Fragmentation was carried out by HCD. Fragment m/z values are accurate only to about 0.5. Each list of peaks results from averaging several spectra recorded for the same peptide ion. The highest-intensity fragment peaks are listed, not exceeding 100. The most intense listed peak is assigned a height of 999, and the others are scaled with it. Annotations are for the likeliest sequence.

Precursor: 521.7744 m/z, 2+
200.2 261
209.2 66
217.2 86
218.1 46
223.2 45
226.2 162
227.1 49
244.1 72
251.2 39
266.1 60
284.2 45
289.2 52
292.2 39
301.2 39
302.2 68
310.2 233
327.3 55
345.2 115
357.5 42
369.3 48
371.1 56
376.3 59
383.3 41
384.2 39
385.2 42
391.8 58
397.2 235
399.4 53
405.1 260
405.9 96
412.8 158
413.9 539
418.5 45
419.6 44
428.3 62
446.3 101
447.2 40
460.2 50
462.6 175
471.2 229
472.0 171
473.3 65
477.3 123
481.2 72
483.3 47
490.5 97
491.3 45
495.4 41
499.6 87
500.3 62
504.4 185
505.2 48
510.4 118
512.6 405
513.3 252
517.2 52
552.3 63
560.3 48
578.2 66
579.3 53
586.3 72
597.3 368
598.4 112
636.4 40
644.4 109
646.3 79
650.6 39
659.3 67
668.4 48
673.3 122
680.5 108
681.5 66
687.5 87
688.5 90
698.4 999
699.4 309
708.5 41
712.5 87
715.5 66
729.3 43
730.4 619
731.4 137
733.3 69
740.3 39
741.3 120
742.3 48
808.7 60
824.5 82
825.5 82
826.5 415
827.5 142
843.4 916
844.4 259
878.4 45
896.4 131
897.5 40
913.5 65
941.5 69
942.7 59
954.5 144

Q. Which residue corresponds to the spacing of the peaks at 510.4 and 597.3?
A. The gap equals 86.9 and corresponds to serine (S), which has a residue mass of 87.0.

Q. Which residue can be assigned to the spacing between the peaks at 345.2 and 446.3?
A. The two peaks differ by 101.1; this matches threonine (T), residue mass 101.0.

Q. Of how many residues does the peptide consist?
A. Residue count: 9.

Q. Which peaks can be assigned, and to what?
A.
217.2  b2
310.2  y2
345.2  b3
397.2  y3
413.9  y7^2
428.3  b4-18
446.3  b4
447.2  b4 isotope
471.2  y8^2
510.4  y4
512.6  p-18^2
597.3  y5
598.4  y5 isotope
646.3  b6
698.4  y6
699.4  y6 isotope
733.3  b7
826.5  y7
827.5  y7 isotope
878.4  b8-18
896.4  b8
897.5  b8 isotope
941.5  y8

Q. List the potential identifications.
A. TDKTSLSYK (confidence 0.99)

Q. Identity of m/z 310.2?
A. The peak at m/z 310.2 is the ion y2, which here means the last 2 residues (YK), charge 1+.

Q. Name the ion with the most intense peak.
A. At m/z 698.4: y6, corresponding to the last 6 residues (TSLSYK), charge 1+.

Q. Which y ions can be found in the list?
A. y2, y3, y4, y5, y6, y7 and y8.